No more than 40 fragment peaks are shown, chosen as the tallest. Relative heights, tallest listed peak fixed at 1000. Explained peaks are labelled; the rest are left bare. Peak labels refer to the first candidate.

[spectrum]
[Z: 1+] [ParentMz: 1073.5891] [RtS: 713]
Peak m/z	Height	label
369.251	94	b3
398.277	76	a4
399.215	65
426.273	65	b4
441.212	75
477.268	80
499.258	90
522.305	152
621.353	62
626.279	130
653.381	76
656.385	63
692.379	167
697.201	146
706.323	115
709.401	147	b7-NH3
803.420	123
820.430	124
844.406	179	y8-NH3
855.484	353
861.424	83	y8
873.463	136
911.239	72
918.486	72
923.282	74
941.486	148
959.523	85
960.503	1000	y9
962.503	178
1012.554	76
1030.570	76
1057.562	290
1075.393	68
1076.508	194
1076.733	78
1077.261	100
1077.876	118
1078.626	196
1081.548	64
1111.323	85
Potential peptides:
* IVRGQTAESL	high, 99%
Modified residues: none
Formula: C45H80N14O16
Precursor error: -5.4 ppm
Backbone bonds with an ion: 4 of 9
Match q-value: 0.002
Source protein: NADPH oxidase 2 (CYBB, P04839)
Location: 227-236
Species: Homo sapiens
Observed mass: 1072.582 Da

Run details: The sample was sourced from Homo sapiens. The sample: material: pleural effusion cells; clinical group: epithelioid malignant pleural mesothelioma; extract: HLA class I peptides (W6/32 immunoprecipitation). The spectra come from peptides that were not subjected to protease digestion. Spectrometer: Bruker Daltonics timsTOF series.